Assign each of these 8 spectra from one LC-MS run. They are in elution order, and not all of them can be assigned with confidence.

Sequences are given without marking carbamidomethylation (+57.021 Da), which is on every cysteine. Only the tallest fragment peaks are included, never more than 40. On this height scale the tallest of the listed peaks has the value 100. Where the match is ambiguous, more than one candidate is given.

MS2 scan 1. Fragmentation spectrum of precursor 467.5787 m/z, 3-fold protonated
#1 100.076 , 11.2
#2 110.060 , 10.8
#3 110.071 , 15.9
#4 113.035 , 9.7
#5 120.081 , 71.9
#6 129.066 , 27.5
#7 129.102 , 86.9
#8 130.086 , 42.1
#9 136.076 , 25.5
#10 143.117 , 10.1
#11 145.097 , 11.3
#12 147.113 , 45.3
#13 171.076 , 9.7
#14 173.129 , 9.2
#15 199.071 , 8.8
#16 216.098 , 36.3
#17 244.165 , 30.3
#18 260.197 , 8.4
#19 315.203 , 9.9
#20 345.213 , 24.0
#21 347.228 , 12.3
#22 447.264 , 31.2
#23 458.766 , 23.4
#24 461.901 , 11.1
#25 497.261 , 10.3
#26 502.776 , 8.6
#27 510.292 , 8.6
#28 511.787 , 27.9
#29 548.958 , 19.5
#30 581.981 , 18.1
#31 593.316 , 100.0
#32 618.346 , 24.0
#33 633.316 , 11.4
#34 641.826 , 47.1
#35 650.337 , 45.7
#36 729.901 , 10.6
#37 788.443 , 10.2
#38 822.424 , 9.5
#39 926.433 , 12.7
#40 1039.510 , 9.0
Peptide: TNYENRIYSLK
Confidence: very strong, 99%
Peaks accounted for:
#1 100.076 , 11.2 ?
#2 110.060 , 10.8 ?
#3 110.071 , 15.9 ?
#4 113.035 , 9.7 ?
#5 120.081 , 71.9 ?
#6 129.066 , 27.5 ?
#7 129.102 , 86.9 y1-H2O
#8 130.086 , 42.1 y1-NH3
#9 136.076 , 25.5 Y immonium
#10 143.117 , 10.1 ?
#11 145.097 , 11.3 ?
#12 147.113 , 45.3 y1
#13 171.076 , 9.7 ?
#14 173.129 , 9.2 ?
#15 199.071 , 8.8 b2-NH3
#16 216.098 , 36.3 b2
#17 244.165 , 30.3 ?
#18 260.197 , 8.4 y2
#19 315.203 , 9.9 ?
#20 345.213 , 24.0 ?
#21 347.228 , 12.3 y3
#22 447.264 , 31.2 y7^2
#23 458.766 , 23.4 ?
#24 461.901 , 11.1 prec-NH3^3
#25 497.261 , 10.3 ?
#26 502.776 , 8.6 y8-H2O^2
#27 510.292 , 8.6 y4
#28 511.787 , 27.9 y8^2
#29 548.958 , 19.5 ?
#30 581.981 , 18.1 ?
#31 593.316 , 100.0 y9^2
#32 618.346 , 24.0 ?
#33 633.316 , 11.4 ?
#34 641.826 , 47.1 y10-NH3^2
#35 650.337 , 45.7 y10^2
#36 729.901 , 10.6 ?
#37 788.443 , 10.2 ?
#38 822.424 , 9.5 ?
#39 926.433 , 12.7 ?
#40 1039.510 , 9.0 ?

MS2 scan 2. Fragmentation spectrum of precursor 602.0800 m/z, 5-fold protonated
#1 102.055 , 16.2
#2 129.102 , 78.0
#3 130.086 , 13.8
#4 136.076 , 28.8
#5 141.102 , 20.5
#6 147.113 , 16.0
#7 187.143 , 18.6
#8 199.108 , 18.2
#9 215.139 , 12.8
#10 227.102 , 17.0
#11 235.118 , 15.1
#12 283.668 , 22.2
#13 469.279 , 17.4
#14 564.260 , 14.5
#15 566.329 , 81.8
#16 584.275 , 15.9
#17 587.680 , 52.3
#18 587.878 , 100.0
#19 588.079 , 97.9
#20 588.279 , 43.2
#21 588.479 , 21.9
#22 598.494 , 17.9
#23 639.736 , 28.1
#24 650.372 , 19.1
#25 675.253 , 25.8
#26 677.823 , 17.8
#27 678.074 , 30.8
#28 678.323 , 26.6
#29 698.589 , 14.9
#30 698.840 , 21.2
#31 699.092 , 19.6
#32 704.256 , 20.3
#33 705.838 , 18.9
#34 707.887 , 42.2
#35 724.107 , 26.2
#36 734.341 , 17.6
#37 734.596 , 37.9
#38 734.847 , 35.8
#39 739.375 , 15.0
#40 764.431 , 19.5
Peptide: APEPHVEEDDDDELDSKLNYKPPPQK selected as M+1
Confidence: strong, 90%
Peaks accounted for:
#1 102.055 , 16.2 E immonium
#2 129.102 , 78.0 y1-H2O
#3 130.086 , 13.8 y1-NH3
#4 136.076 , 28.8 Y immonium
#5 141.102 , 20.5 a2
#6 147.113 , 16.0 y1
#7 187.143 , 18.6 ?
#8 199.108 , 18.2 ?
#9 215.139 , 12.8 ?
#10 227.102 , 17.0 ?
#11 235.118 , 15.1 ?
#12 283.668 , 22.2 y5^2
#13 469.279 , 17.4 y4
#14 564.260 , 14.5 ?
#15 566.329 , 81.8 y5
#16 584.275 , 15.9 ?
#17 587.680 , 52.3 y25^5
#18 587.878 , 100.0 y25^5 isotope
#19 588.079 , 97.9 y25^5 2nd isotope
#20 588.279 , 43.2 y25^5 3rd isotope
#21 588.479 , 21.9 ?
#22 598.494 , 17.9 ?
#23 639.736 , 28.1 ?
#24 650.372 , 19.1 y11^2
#25 675.253 , 25.8 b12^2
#26 677.823 , 17.8 ?
#27 678.074 , 30.8 ?
#28 678.323 , 26.6 ?
#29 698.589 , 14.9 ?
#30 698.840 , 21.2 ?
#31 699.092 , 19.6 ?
#32 704.256 , 20.3 ?
#33 705.838 , 18.9 ?
#34 707.887 , 42.2 y12^2
#35 724.107 , 26.2 ?
#36 734.341 , 17.6 ?
#37 734.596 , 37.9 ?
#38 734.847 , 35.8 ?
#39 739.375 , 15.0 ?
#40 764.431 , 19.5 y13^2

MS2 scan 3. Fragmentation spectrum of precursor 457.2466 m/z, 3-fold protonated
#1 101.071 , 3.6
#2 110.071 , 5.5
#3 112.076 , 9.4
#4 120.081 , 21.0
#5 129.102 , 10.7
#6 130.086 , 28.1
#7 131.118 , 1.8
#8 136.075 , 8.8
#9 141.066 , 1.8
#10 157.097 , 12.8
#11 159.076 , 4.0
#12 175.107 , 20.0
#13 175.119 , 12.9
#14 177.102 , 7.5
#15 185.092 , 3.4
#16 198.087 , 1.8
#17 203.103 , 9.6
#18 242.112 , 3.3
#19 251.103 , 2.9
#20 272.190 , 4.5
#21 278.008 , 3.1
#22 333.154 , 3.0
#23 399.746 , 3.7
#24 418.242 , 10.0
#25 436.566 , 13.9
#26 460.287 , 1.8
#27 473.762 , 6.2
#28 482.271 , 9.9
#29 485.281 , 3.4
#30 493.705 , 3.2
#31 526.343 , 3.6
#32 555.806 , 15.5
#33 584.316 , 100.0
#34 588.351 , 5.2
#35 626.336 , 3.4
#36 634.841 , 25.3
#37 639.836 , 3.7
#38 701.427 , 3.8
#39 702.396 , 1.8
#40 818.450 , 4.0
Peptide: TTGFQYELVRR
Confidence: very strong, 99%
Peaks accounted for:
#1 101.071 , 3.6 Q immonium
#2 110.071 , 5.5 ?
#3 112.076 , 9.4 ?
#4 120.081 , 21.0 F immonium
#5 129.102 , 10.7 ?
#6 130.086 , 28.1 ?
#7 131.118 , 1.8 ?
#8 136.075 , 8.8 Y immonium
#9 141.066 , 1.8 internal TG-H2O
#10 157.097 , 12.8 ?
#11 159.076 , 4.0 internal TG
#12 175.107 , 20.0 a2
#13 175.119 , 12.9 y1
#14 177.102 , 7.5 ?
#15 185.092 , 3.4 b2-H2O
#16 198.087 , 1.8 ?
#17 203.103 , 9.6 b2
#18 242.112 , 3.3 b3-H2O
#19 251.103 , 2.9 ?
#20 272.190 , 4.5 y4^2
#21 278.008 , 3.1 ?
#22 333.154 , 3.0 internal GFQ
#23 399.746 , 3.7 ?
#24 418.242 , 10.0 y6^2
#25 436.566 , 13.9 ?
#26 460.287 , 1.8 ?
#27 473.762 , 6.2 y7-NH3^2
#28 482.271 , 9.9 y7^2
#29 485.281 , 3.4 ?
#30 493.705 , 3.2 ?
#31 526.343 , 3.6 y4-NH3
#32 555.806 , 15.5 y8^2
#33 584.316 , 100.0 y9^2
#34 588.351 , 5.2 ?
#35 626.336 , 3.4 ?
#36 634.841 , 25.3 y10^2
#37 639.836 , 3.7 ?
#38 701.427 , 3.8 ?
#39 702.396 , 1.8 ?
#40 818.450 , 4.0 y6-NH3

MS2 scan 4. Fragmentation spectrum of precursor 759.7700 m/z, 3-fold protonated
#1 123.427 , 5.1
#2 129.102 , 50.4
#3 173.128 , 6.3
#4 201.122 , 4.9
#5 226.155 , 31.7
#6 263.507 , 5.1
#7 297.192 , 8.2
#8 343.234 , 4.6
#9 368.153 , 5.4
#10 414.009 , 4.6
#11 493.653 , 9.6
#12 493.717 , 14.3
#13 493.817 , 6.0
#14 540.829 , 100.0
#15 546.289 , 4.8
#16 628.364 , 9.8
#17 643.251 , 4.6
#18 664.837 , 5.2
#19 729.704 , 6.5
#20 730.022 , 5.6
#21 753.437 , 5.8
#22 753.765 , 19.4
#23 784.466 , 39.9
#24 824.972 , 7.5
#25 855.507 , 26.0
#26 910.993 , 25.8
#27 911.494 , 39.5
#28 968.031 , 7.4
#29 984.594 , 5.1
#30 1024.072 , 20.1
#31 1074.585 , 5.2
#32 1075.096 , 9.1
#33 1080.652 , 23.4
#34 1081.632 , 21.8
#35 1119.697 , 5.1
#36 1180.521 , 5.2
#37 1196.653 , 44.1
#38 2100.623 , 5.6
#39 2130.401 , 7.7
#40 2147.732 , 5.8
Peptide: KTLLGDGPVVTDPKAPNVVVTR selected as M+1
Confidence: strong, 90%
Peaks accounted for:
#1 123.427 , 5.1 ?
#2 129.102 , 50.4 ?
#3 173.128 , 6.3 internal VT-CO
#4 201.122 , 4.9 internal VT
#5 226.155 , 31.7 internal PK
#6 263.507 , 5.1 ?
#7 297.192 , 8.2 internal PKA
#8 343.234 , 4.6 b3
#9 368.153 , 5.4 ?
#10 414.009 , 4.6 ?
#11 493.653 , 9.6 ?
#12 493.717 , 14.3 ?
#13 493.817 , 6.0 ?
#14 540.829 , 100.0 y10^2
#15 546.289 , 4.8 ?
#16 628.364 , 9.8 b6
#17 643.251 , 4.6 ?
#18 664.837 , 5.2 ?
#19 729.704 , 6.5 ?
#20 730.022 , 5.6 ?
#21 753.437 , 5.8 prec-H2O^3
#22 753.765 , 19.4 prec-NH3^3
#23 784.466 , 39.9 y7
#24 824.972 , 7.5 y16^2
#25 855.507 , 26.0 y8
#26 910.993 , 25.8 y18^2
#27 911.494 , 39.5 y18^2 isotope
#28 968.031 , 7.4 ?
#29 984.594 , 5.1 ?
#30 1024.072 , 20.1 y20^2
#31 1074.585 , 5.2 ?
#32 1075.096 , 9.1 ?
#33 1080.652 , 23.4 y10
#34 1081.632 , 21.8 b11
#35 1119.697 , 5.1 ?
#36 1180.521 , 5.2 ?
#37 1196.653 , 44.1 b12
#38 2100.623 , 5.6 ?
#39 2130.401 , 7.7 ?
#40 2147.732 , 5.8 ?

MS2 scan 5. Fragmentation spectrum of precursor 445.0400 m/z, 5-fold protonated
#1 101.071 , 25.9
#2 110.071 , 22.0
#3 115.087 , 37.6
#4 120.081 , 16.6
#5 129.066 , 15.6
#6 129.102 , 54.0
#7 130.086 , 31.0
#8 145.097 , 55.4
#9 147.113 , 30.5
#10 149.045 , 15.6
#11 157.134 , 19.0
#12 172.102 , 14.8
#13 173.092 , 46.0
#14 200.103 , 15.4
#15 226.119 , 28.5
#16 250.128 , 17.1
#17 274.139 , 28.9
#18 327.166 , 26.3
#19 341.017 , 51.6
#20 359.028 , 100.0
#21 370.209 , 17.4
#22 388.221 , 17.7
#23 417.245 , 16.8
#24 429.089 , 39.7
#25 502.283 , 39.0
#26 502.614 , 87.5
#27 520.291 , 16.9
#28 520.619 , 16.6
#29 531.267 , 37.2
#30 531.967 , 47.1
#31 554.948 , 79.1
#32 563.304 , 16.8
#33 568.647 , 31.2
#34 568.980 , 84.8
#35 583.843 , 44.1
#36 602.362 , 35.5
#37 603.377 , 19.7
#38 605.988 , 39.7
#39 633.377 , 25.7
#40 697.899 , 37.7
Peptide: TATPQQ[Deamidated]AQEVHEKLRGWLK
Confidence: very weak, 35%
Alternatives: TATPQ[Deamidated]QAQEVHEKLRGWLK, very weak, 30%; TATPQQAQ[Deamidated]EVHEKLRGWLK, very weak, 15%; TATPQQAQEVHEKLRGWLK selected as M+1, very weak, 5%
Peaks accounted for (best match):
#1 101.071 , 25.9 Q immonium
#2 110.071 , 22.0 H immonium
#3 115.087 , 37.6 ?
#4 120.081 , 16.6 ?
#5 129.066 , 15.6 ?
#6 129.102 , 54.0 y1-H2O
#7 130.086 , 31.0 y1-NH3
#8 145.097 , 55.4 a2
#9 147.113 , 30.5 y1
#10 149.045 , 15.6 ?
#11 157.134 , 19.0 ?
#12 172.102 , 14.8 ?
#13 173.092 , 46.0 b2
#14 200.103 , 15.4 ?
#15 226.119 , 28.5 ?
#16 250.128 , 17.1 ?
#17 274.139 , 28.9 b3
#18 327.166 , 26.3 internal TPQ
#19 341.017 , 51.6 ?
#20 359.028 , 100.0 ?
#21 370.209 , 17.4 ?
#22 388.221 , 17.7 ?
#23 417.245 , 16.8 ?
#24 429.089 , 39.7 ?
#25 502.283 , 39.0 ?
#26 502.614 , 87.5 ?
#27 520.291 , 16.9 ?
#28 520.619 , 16.6 ?
#29 531.267 , 37.2 ?
#30 531.967 , 47.1 y13^3
#31 554.948 , 79.1 ?
#32 563.304 , 16.8 ?
#33 568.647 , 31.2 ?
#34 568.980 , 84.8 ?
#35 583.843 , 44.1 y9^2
#36 602.362 , 35.5 ?
#37 603.377 , 19.7 ?
#38 605.988 , 39.7 ?
#39 633.377 , 25.7 y10^2
#40 697.899 , 37.7 y11^2

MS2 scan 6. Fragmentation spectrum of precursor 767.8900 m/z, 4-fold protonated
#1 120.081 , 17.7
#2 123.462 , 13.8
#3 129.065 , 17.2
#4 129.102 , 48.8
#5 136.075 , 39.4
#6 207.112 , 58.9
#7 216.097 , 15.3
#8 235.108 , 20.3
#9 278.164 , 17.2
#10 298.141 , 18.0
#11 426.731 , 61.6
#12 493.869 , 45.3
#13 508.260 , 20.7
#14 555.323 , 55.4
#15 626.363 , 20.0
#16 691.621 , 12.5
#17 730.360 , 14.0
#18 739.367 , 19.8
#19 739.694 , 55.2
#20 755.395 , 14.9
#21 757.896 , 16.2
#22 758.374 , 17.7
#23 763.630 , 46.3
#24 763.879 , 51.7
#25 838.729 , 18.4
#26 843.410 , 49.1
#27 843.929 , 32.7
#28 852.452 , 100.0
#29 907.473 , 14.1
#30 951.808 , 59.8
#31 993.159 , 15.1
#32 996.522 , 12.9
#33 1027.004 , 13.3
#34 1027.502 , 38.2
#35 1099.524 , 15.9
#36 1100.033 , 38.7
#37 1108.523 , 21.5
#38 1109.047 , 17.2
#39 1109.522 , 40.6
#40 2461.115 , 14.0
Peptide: TNYENRIYSLKVECGPKYPEAPPSVR selected as M+1
Confidence: strong, 85%
Peaks accounted for:
#1 120.081 , 17.7 ?
#2 123.462 , 13.8 ?
#3 129.065 , 17.2 ?
#4 129.102 , 48.8 ?
#5 136.075 , 39.4 Y immonium
#6 207.112 , 58.9 ?
#7 216.097 , 15.3 b2
#8 235.108 , 20.3 ?
#9 278.164 , 17.2 y5^2
#10 298.141 , 18.0 ?
#11 426.731 , 61.6 y8^2
#12 493.869 , 45.3 ?
#13 508.260 , 20.7 y9^2
#14 555.323 , 55.4 y5
#15 626.363 , 20.0 y6
#16 691.621 , 12.5 ?
#17 730.360 , 14.0 ?
#18 739.367 , 19.8 b18^3
#19 739.694 , 55.2 ?
#20 755.395 , 14.9 y7
#21 757.896 , 16.2 ?
#22 758.374 , 17.7 ?
#23 763.630 , 46.3 ?
#24 763.879 , 51.7 ?
#25 838.729 , 18.4 ?
#26 843.410 , 49.1 y15^2
#27 843.929 , 32.7 ?
#28 852.452 , 100.0 y8
#29 907.473 , 14.1 y16^2
#30 951.808 , 59.8 ?
#31 993.159 , 15.1 ?
#32 996.522 , 12.9 ?
#33 1027.004 , 13.3 b17^2
#34 1027.502 , 38.2 b17^2 isotope
#35 1099.524 , 15.9 b18-H2O^2
#36 1100.033 , 38.7 b18-NH3^2
#37 1108.523 , 21.5 b18^2
#38 1109.047 , 17.2 ?
#39 1109.522 , 40.6 ?
#40 2461.115 , 14.0 ?

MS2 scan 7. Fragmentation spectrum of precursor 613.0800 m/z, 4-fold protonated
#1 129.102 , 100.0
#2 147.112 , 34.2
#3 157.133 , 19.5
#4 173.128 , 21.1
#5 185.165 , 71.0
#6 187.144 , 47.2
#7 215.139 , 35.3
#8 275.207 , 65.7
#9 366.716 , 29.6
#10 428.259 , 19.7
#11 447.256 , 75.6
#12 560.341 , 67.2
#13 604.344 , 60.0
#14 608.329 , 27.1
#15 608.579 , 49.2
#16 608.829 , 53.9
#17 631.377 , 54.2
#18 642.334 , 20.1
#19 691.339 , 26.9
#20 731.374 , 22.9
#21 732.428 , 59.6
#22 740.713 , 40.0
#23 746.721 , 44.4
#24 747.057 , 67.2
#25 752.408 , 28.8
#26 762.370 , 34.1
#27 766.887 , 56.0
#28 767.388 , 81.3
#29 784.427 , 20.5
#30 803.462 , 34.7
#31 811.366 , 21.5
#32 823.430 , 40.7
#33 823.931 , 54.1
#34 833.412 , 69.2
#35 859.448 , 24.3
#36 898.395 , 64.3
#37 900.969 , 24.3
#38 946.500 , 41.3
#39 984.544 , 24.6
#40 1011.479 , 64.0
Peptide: LREYEAALNSKDAALATALGDKK selected as M+1
Confidence: weak, 55%
Alternatives: LREYEAALN[Deamidated]SKDAALATALGDKK, very weak, 35%
Peaks accounted for (best match):
#1 129.102 , 100.0 y1-H2O
#2 147.112 , 34.2 y1
#3 157.133 , 19.5 ?
#4 173.128 , 21.1 ?
#5 185.165 , 71.0 ?
#6 187.144 , 47.2 ?
#7 215.139 , 35.3 ?
#8 275.207 , 65.7 y2
#9 366.716 , 29.6 y7^2
#10 428.259 , 19.7 ?
#11 447.256 , 75.6 y4
#12 560.341 , 67.2 y5
#13 604.344 , 60.0 ?
#14 608.329 , 27.1 prec-H2O^4
#15 608.579 , 49.2 prec-NH3^4
#16 608.829 , 53.9 prec-NH3^4 isotope
#17 631.377 , 54.2 y6
#18 642.334 , 20.1 ?
#19 691.339 , 26.9 b5
#20 731.374 , 22.9 b13^2
#21 732.428 , 59.6 y7
#22 740.713 , 40.0 ?
#23 746.721 , 44.4 ?
#24 747.057 , 67.2 ?
#25 752.408 , 28.8 ?
#26 762.370 , 34.1 b6
#27 766.887 , 56.0 b14^2
#28 767.388 , 81.3 b14^2 isotope
#29 784.427 , 20.5 ?
#30 803.462 , 34.7 y8
#31 811.366 , 21.5 ?
#32 823.430 , 40.7 b15^2
#33 823.931 , 54.1 b15^2 isotope
#34 833.412 , 69.2 b7
#35 859.448 , 24.3 ?
#36 898.395 , 64.3 ?
#37 900.969 , 24.3 ?
#38 946.500 , 41.3 b8
#39 984.544 , 24.6 ?
#40 1011.479 , 64.0 ?

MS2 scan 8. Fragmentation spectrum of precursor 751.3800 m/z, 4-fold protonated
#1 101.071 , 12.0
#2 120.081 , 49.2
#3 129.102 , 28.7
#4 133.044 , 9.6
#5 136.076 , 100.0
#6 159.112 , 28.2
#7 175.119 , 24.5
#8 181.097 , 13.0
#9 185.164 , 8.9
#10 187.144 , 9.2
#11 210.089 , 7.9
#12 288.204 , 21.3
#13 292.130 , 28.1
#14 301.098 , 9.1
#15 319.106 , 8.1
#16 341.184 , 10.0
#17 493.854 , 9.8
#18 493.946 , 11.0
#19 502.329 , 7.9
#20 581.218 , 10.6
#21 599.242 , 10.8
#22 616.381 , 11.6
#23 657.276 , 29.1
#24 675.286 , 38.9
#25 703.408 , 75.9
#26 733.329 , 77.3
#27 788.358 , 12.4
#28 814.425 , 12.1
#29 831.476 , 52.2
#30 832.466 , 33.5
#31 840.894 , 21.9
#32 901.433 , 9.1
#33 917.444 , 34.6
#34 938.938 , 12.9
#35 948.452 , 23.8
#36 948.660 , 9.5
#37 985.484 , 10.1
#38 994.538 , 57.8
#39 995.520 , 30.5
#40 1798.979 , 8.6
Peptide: ASCLYGQLPKFQDGDLTLYQSNTILR selected as M+1
Confidence: very weak, 30%
Alternatives: ASCLYGQ[Deamidated]LPKFQDGDLTLYQSNTILR, very weak, 30%; ASCLYGQLPKFQ[Deamidated]DGDLTLYQSNTILR, very weak, 25%
Peaks accounted for (best match):
#1 101.071 , 12.0 Q immonium
#2 120.081 , 49.2 F immonium
#3 129.102 , 28.7 ?
#4 133.044 , 9.6 C(cam) immonium
#5 136.076 , 100.0 Y immonium
#6 159.112 , 28.2 ?
#7 175.119 , 24.5 y1
#8 181.097 , 13.0 ?
#9 185.164 , 8.9 ?
#10 187.144 , 9.2 ?
#11 210.089 , 7.9 ?
#12 288.204 , 21.3 y2
#13 292.130 , 28.1 internal YQ
#14 301.098 , 9.1 b3-H2O
#15 319.106 , 8.1 b3
#16 341.184 , 10.0 ?
#17 493.854 , 9.8 ?
#18 493.946 , 11.0 ?
#19 502.329 , 7.9 y4
#20 581.218 , 10.6 ?
#21 599.242 , 10.8 ?
#22 616.381 , 11.6 y5
#23 657.276 , 29.1 ?
#24 675.286 , 38.9 ?
#25 703.408 , 75.9 y6
#26 733.329 , 77.3 ?
#27 788.358 , 12.4 ?
#28 814.425 , 12.1 ?
#29 831.476 , 52.2 y7
#30 832.466 , 33.5 ?
#31 840.894 , 21.9 b15^2
#32 901.433 , 9.1 ?
#33 917.444 , 34.6 ?
#34 938.938 , 12.9 b17-H2O^2
#35 948.452 , 23.8 ?
#36 948.660 , 9.5 ?
#37 985.484 , 10.1 ?
#38 994.538 , 57.8 y8
#39 995.520 , 30.5 ?
#40 1798.979 , 8.6 ?

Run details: Sample species: Homo sapiens. The sample: clinical group: acute myeloid leukemia; method: Q Exactive LC-MS/MS. Digestion was done with trypsin. Note that fragmentation was by HCD.